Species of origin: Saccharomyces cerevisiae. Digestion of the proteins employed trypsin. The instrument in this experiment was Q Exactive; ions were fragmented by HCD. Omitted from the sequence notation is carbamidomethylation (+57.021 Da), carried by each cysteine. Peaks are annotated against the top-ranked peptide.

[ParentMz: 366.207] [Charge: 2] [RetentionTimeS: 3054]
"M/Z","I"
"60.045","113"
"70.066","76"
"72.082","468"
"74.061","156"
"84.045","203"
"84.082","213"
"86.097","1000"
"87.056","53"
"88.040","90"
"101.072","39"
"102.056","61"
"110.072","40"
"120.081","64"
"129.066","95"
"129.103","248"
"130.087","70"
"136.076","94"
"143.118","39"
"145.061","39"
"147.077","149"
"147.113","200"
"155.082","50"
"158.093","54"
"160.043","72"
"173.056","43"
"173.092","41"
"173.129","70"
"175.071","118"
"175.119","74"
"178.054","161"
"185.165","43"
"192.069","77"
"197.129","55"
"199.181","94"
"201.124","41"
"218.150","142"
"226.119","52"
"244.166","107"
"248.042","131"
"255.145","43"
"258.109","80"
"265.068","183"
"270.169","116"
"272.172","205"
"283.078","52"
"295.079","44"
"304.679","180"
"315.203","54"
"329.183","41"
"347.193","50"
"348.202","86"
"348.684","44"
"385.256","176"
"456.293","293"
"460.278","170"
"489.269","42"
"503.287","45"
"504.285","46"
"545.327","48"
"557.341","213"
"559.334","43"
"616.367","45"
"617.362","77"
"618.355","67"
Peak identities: 175.12 -> y(1) +R, 272.17 -> y(2) +P, 385.26 -> y(3) +I, 456.29 -> y(4) +A, 557.34 -> y(5) +T, 175.07 -> b(2) +SS, 158.09 -> y(1)-17, 255.15 -> y(2)-17, 270.17 -> y(5)-18^2+, 258.11 -> b(3)-18, 60.05 -> a(1), 147.08 -> a(2), 70.07 -> Imm-P, 74.06 -> Imm-T, 86.10 -> Imm-L/I
Candidates, best first:
- SSTAIPR, firm, 99%
Molecular formula: C30H54N10O11 | Calculated mass: 730.3974 Da | Intensity explained: 39% | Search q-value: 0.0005 | Observed mass: 730.399 Da | Order taken from the database: none